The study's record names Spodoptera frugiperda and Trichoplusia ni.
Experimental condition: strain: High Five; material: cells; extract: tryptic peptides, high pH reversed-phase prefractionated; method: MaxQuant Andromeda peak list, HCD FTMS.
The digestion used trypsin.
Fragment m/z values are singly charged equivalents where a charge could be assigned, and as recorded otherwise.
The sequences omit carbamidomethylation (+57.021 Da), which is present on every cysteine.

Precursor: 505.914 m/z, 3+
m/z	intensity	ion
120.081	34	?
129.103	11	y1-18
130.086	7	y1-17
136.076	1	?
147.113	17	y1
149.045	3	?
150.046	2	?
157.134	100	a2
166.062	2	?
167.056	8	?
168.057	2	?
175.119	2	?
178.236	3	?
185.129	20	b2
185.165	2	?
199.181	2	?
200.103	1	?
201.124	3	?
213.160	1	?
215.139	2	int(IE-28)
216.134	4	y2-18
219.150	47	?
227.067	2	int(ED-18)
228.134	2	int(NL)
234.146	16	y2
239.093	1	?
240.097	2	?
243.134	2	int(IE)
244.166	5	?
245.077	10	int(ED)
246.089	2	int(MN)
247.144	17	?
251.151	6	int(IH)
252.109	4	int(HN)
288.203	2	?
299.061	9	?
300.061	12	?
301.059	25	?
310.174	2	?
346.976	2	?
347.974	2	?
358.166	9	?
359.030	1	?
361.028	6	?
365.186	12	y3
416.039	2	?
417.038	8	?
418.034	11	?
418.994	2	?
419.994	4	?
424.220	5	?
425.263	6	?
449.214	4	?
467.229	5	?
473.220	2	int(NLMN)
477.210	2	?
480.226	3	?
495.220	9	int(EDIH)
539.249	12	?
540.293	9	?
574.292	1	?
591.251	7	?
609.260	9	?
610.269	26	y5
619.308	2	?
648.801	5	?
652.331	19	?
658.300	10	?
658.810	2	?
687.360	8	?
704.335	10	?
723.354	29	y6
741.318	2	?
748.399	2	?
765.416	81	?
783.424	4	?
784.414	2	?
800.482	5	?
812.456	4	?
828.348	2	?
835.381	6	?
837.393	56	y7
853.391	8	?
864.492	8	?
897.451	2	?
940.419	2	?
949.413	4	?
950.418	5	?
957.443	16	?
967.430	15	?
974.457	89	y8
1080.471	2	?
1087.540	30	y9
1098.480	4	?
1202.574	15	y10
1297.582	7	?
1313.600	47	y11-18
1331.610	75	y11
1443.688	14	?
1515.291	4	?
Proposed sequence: AIEDIHNLMNMSK
Chance of being right: 0.99
Elemental formula: C63H106N18O21S2 | Matched intensity: 52% | Bond coverage: 10 of 12 | Measured neutral mass: 1514.720 Da